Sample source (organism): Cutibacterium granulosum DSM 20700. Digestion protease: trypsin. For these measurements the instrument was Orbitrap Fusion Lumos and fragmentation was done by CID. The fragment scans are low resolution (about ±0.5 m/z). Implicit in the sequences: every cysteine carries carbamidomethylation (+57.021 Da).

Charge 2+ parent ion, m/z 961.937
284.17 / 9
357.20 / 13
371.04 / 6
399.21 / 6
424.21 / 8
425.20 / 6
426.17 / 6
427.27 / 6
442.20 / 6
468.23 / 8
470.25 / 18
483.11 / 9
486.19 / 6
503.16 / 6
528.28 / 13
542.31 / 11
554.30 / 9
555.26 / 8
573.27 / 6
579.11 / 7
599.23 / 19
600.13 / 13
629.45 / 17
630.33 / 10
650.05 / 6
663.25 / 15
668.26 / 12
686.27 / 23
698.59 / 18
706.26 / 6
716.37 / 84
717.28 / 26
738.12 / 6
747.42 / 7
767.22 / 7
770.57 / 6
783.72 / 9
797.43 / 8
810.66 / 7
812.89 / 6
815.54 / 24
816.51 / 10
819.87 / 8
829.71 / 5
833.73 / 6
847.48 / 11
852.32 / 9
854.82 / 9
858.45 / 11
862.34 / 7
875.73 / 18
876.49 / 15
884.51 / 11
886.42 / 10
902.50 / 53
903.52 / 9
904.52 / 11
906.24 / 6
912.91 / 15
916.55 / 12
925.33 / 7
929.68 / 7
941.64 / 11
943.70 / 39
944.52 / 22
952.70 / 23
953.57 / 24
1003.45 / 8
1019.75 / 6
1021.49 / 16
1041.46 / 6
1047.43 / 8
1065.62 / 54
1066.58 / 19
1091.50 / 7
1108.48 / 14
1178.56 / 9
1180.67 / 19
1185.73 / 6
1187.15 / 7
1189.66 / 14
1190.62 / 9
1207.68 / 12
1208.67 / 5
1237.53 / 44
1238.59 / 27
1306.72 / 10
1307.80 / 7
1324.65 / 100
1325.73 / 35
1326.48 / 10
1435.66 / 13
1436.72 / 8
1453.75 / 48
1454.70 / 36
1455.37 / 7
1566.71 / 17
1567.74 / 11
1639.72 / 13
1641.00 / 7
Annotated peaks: 284.17 -> y(2)+ +HK; 399.21 -> y(3)+ +D; 528.28 -> y(4)+ +E; 629.45 -> y(5)+ +T; 716.37 -> y(6)+ +S; 815.54 -> y(7)+ +V; 902.50 -> y(8)+ +S; 1065.62 -> y(9)+ +Y; 1180.67 -> y(10)+ +D; 1237.53 -> y(11)+ +G; 1324.65 -> y(12)+ +S; 1453.75 -> y(13)+ +E; 1566.71 -> y(14)+ +L; 357.20 -> b(4)+; 470.25 -> b(5)+ +L; 599.23 -> b(6)+ +E; 686.27 -> b(7)+ +S; 858.45 -> b(9)+ +GD; 1021.49 -> b(10)+ +Y; 1108.48 -> b(11)+ +S; 1207.68 -> b(12)+ +V; 1639.72 -> b(16)+; 797.43 -> y(7)-H2O+; 884.51 -> y(8)-H2O+; 1435.66 -> y(13)-H2O+; 668.26 -> b(7)-H2O+; 1003.45 -> b(10)-H2O+; 1189.66 -> b(12)-H2O+; 442.20 -> a(5)+; 717.28 -> y(6)+ 13C; 816.51 -> y(7)+ 13C; 903.52 -> y(8)+ 13C; 1066.58 -> y(9)+ 13C; 1190.62 -> b(12)-H2O+ 13C; 1208.67 -> b(12)+ 13C; 1238.59 -> y(11)+ 13C; 1325.73 -> y(12)+ 13C; 1454.70 -> y(13)+ 13C; 1567.74 -> y(14)+ 13C
Possible identities:
* GDLALESGDYSVSTEDHK, probability 99%
Bond coverage: 13 of 17
Measured neutral mass: 1921.859 Da